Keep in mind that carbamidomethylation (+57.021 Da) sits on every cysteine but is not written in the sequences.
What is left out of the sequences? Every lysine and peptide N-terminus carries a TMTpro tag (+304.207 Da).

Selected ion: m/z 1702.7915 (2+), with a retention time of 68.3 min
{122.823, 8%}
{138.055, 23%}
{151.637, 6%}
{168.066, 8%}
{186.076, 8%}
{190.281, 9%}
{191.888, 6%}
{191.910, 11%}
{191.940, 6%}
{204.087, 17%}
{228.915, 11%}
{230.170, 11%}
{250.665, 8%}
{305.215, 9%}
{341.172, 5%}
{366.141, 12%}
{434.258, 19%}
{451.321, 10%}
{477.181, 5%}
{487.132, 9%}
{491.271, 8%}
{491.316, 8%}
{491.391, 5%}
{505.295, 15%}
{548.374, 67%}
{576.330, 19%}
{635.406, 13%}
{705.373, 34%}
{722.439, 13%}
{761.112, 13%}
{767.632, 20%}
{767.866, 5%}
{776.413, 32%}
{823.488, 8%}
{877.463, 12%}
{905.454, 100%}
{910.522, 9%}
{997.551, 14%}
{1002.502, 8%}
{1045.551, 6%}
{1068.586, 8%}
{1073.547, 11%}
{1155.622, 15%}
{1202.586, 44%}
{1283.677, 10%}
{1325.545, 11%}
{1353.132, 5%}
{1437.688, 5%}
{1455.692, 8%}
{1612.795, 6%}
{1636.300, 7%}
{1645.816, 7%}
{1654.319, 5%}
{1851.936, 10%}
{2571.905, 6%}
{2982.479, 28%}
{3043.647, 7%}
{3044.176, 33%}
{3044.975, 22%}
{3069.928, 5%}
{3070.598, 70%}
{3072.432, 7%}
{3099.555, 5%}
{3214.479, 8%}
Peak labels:
451.321  y1+
548.374  y2+
635.406  y3+
722.439  y4+
823.488  y5+
910.522  y6+
997.551  y7+
1068.586  y8+
1155.622  y9+
1283.677  y11+
1612.795  y14+
1851.936  y17+
434.258  b1+
505.295  b2+
576.330  b3+
705.373  b4+
776.413  b5+
905.454  b6+
1002.502  b7+
1073.547  b8+
1202.586  b9+
1455.692  b12-H3PO4+
877.463  a6+
1045.551  a8+
305.215  cleaved tag
Matches:
  EAAEAEPAEPSS[+79.9663]PAAEAEGASASSTSSPK | likely, 80%
  EAAEAEPAEPS[+79.9663]SPAAEAEGASASSTSSPK | unlikely, 20%
Localization is not certain.
Precursor neutral mass: 3403.568 Da

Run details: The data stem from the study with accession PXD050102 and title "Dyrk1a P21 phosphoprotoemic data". The sample was sourced from Mus musculus. Experimental condition: material: whole brain; time: postnatal day 21; extract: phosphopeptide immunoaffinity enrichment. Proteins were digested with trypsin. Peptides were fragmented with HCD and the spectra were recorded on Orbitrap Fusion.